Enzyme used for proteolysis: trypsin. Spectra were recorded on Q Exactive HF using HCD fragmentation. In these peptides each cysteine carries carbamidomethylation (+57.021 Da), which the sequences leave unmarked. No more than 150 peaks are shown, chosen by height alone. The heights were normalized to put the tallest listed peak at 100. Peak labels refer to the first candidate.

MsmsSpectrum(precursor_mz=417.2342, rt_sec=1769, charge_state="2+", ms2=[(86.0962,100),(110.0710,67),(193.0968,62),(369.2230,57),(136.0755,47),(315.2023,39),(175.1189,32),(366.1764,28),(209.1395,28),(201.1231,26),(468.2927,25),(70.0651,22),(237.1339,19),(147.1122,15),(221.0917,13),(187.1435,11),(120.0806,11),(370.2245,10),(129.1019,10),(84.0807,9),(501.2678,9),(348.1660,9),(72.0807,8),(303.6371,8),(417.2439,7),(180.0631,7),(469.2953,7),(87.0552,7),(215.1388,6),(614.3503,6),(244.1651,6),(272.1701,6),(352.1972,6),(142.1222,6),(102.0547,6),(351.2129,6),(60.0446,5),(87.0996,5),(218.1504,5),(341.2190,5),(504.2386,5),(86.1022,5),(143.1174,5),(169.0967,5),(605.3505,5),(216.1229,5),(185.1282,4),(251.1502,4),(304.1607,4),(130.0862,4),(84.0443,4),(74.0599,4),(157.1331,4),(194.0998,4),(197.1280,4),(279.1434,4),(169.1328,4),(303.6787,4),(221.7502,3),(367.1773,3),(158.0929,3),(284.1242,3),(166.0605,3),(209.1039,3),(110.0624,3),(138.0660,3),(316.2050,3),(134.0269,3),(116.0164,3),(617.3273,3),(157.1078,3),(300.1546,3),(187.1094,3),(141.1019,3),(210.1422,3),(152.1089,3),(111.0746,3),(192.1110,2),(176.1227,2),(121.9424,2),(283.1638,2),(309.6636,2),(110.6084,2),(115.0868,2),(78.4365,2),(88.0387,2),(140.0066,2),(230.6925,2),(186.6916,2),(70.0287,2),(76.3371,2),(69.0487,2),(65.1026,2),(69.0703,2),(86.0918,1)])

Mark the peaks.
175.1189 y1 +R, 272.1701 y2 +P, 369.2230 y3 +P, 468.2927 y4 +V, 605.3505 y5 +H, 366.1764 b3 +DIH, 157.1078 y1-H2O, 158.0929 y1-NH3, 351.2129 y3-H2O, 352.1972 y3-NH3, 348.1660 b3-H2O, 88.0387 a1, 201.1231 a2, 169.1328 internal VP-CO, 197.1280 internal VP, 209.1395 internal HV-CO, 237.1339 internal HV, 251.1502 internal IH, 70.0651 imm(P), 72.0807 imm(V), 86.0962 imm(L/I), 110.0710 imm(H), 87.0996 imm(L/I) iso1, 111.0746 imm(H) iso1, 176.1227 y1 iso1, 210.1422 internal HV-CO iso1, 367.1773 b3 iso1, 370.2245 y3 iso1, 469.2953 y4 iso1

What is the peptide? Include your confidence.
  DIHVPPR (99%)

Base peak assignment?
You are looking at imm(L/I) at m/z 86.0962, which corresponds to the immonium ion of leucine or isoleucine.

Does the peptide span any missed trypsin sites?
Count: 0.

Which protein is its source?
Stomatin-like protein 2, mitochondrial (STOML2, Q9UJZ1, Homo sapiens), residues 179 to 185.

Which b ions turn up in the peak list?
b3.